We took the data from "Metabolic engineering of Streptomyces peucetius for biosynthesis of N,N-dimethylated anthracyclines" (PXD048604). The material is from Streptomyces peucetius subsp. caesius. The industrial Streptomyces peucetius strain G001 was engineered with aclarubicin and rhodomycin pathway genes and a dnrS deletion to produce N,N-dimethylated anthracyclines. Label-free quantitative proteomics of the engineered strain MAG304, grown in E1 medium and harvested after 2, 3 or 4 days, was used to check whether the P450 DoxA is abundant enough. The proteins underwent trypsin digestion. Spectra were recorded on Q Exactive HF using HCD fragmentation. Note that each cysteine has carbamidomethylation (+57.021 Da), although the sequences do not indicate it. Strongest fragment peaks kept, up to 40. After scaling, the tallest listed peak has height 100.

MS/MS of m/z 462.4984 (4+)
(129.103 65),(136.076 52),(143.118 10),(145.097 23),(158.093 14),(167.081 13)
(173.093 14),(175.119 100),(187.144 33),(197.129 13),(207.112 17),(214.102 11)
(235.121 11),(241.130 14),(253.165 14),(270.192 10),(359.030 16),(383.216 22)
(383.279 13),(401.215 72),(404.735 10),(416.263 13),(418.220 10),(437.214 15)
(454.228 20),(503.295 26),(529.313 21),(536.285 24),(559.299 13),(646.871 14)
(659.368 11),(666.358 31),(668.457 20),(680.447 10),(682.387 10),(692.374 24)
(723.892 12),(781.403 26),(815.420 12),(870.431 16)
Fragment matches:
175.12 y1
401.22 y3
529.31 y4
692.37 y5
659.37 y11++
781.40 y13++
173.09 b2
723.89 b13++
158.09 y1-NH3
145.10 a2
270.19 IR internal
136.08 immonium Y
Interpretation: ATLDEIRDAGLYKPER
Confidence: about even
Could also be: ATIDEIRDAGLYKPER (less likely)
Observed mass: 1845.964 Da